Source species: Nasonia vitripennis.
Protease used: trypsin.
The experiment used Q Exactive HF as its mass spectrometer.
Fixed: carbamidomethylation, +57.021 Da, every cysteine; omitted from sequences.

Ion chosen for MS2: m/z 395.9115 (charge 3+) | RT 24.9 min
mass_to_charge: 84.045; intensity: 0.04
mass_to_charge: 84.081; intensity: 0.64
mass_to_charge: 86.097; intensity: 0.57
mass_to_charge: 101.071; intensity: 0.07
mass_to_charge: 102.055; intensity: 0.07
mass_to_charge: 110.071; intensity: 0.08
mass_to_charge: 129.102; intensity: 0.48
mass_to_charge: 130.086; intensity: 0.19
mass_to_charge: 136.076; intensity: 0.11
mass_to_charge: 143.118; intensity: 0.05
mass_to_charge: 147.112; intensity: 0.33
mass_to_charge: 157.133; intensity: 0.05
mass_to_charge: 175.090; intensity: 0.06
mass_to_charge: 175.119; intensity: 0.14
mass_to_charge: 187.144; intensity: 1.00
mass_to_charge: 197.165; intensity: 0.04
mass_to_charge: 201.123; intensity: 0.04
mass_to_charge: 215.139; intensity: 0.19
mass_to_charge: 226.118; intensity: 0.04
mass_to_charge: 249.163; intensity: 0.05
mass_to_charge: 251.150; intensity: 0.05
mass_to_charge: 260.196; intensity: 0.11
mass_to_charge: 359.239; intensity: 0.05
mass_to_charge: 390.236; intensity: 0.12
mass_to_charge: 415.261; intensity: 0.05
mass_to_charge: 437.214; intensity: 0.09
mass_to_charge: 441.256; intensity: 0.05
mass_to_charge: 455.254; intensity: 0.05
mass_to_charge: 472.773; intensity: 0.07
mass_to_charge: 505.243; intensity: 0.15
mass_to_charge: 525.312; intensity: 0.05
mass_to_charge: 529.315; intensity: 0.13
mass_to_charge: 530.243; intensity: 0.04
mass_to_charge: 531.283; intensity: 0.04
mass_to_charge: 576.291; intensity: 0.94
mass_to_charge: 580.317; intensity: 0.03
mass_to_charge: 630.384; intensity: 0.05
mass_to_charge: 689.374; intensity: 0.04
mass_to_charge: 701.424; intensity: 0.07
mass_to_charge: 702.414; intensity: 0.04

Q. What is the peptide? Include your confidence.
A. {"KLDKAEQLLK": "99%"}

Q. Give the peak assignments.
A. 84.045 -> imm(E-H2O), 84.081 -> imm(K-NH3), 86.097 -> imm(L/I), 101.071 -> imm(Q), 102.055 -> imm(E), 129.102 -> y1-H2O, 130.086 -> y1-NH3, 147.112 -> y1, 187.144 -> y3^2, 260.196 -> y2, 390.236 -> prec-NH3^3, 415.261 -> y7^2, 455.254 -> b8-NH3^2, 472.773 -> y8^2, 529.315 -> y9^2, 630.384 -> y5, 701.424 -> y6

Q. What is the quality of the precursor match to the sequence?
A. By calculation the m/z is 395.9116, which means an error of -0.2 ppm.

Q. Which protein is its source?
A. FUN14 domain-containing protein 1 (A0A7M7QWG4), residues 148 to 157; it is shared, with other genes numbering 1.

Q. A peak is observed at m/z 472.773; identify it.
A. The signal at m/z 472.773 corresponds to y8^2, namely the last 8 residues (DKAEQLLK), charge 2+.